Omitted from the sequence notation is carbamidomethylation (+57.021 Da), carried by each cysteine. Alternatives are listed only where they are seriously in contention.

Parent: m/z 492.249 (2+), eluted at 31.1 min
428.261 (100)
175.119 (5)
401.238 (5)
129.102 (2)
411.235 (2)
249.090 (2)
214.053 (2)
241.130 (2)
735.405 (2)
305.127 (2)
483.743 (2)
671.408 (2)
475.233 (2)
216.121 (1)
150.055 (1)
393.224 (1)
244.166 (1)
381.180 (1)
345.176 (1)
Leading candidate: TM(+15.99)IQIM(+15.99)SK
Reliability: 0.90
Matched intensity: 8%; Bond coverage: 2 of 7; Observed mass: 982.483 Da; Order not fixed by the main ion series: T1-M2, I3-I5, M6-K8
Ions assigned: 381.180: y(3)+ +M(+15.99)SK, 735.405: y(6)+ +IQI, 249.090: b(2)+ +TM(+15.99), 129.102: y(1)-H2O+, 671.408: y(6)-CH4SO+, 483.743: parent-NH3++

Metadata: Sample from Entamoeba histolytica HM-1:IMSS. Experimental condition: strain: HM-1:IMSS; material: trophozoites; genotype: HA-EhRacM overexpression; treatment: DSP crosslinking; medium: BIS medium; extract: anti-HA co-immunoprecipitation eluate. The proteins had been digested by trypsin. What were the spectra measured on? Orbitrap Fusion Lumos.